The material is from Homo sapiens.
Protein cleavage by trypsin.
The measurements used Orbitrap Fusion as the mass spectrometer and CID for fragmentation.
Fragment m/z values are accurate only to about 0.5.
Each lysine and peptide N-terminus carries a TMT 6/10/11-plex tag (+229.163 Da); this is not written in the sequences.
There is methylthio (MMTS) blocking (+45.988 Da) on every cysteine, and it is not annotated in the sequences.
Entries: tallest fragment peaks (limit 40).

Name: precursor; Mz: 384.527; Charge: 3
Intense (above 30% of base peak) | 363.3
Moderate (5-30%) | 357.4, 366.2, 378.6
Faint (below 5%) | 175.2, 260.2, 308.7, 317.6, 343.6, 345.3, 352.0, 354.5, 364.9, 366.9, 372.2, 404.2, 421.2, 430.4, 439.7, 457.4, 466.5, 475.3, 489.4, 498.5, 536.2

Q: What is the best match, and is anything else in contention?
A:
* DRDDM(+15.99)VR (99%)

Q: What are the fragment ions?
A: b3 2+ (308.7), b4 2+ (366.2), prec-H2O 3+ (378.6), y3 (421.2), b6 2+ (489.4)

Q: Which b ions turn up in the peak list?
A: b3, b4 and b6.

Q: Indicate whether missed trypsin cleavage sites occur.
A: The count is 1, after R2.